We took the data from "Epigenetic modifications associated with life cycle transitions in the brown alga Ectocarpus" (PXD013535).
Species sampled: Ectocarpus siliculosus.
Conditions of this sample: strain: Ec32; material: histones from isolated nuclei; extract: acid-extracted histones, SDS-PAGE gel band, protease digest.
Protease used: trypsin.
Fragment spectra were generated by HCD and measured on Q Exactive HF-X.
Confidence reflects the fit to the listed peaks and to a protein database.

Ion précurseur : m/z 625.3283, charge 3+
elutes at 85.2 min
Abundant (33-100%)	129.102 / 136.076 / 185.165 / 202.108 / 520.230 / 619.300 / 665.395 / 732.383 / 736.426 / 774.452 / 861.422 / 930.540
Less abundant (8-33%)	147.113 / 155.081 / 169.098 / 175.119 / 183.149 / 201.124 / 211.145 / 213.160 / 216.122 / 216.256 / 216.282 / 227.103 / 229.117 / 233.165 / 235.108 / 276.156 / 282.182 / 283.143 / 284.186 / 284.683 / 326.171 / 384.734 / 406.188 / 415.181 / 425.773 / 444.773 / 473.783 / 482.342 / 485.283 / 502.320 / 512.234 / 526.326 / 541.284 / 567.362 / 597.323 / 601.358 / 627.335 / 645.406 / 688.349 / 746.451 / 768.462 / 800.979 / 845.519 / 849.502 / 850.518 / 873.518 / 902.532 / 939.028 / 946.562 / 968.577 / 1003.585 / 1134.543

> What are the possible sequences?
{"VLLDDAISSVELVNCQR": "99%"}

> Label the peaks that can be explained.
m/z 175.119: y1
m/z 185.165: a2
m/z 213.160: b2
m/z 406.188: y3
m/z 415.181: int(LDDA)
m/z 520.230: y4
m/z 619.300: y5
m/z 627.335: b6
m/z 732.383: y6
m/z 861.422: y7

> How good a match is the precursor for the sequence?
The calculated value is m/z 625.3278, and the resulting error is +0.8 ppm.